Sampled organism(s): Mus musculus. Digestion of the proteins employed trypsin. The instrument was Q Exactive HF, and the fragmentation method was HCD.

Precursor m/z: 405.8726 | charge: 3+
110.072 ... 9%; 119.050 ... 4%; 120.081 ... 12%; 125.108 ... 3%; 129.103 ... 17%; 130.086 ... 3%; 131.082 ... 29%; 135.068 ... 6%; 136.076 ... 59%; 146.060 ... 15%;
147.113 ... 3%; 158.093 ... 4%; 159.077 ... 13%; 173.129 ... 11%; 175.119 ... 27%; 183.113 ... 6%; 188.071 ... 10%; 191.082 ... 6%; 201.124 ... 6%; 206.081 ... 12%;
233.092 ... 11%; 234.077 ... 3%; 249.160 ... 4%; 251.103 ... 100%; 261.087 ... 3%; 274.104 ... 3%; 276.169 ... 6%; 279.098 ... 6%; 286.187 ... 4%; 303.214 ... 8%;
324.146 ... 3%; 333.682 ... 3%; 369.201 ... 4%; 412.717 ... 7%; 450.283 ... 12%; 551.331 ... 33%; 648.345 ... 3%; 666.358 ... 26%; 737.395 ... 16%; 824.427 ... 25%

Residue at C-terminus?
Arginine, R.

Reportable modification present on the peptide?
No, none to report.

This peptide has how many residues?
It contains 10 residues.

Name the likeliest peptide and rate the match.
{"DYLSADTFKR": "99%"}

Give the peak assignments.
{"a2+": 251.103, "immonium Y": 136.076, "y4+": 551.331, "internal SA-CO": 131.082, "y1+": 175.119, "y5+": 666.358, "y7+": 824.427, "y6+": 737.395, "internal SA": 159.077, "y3+": 450.283, "immonium F": 120.081, "internal LS-CO": 173.129, "y2+": 303.214, "y7++": 412.717, "y4++": 276.169, "internal LS-H2O": 183.113, "internal LS": 201.124, "b2+": 279.098, "y6++": 369.201, "y2-NH3+": 286.187, "y1-NH3+": 158.093, "b2-H2O+": 261.087, "y5++": 333.682, "internal SAD": 274.104, "y5-H2O+": 648.345}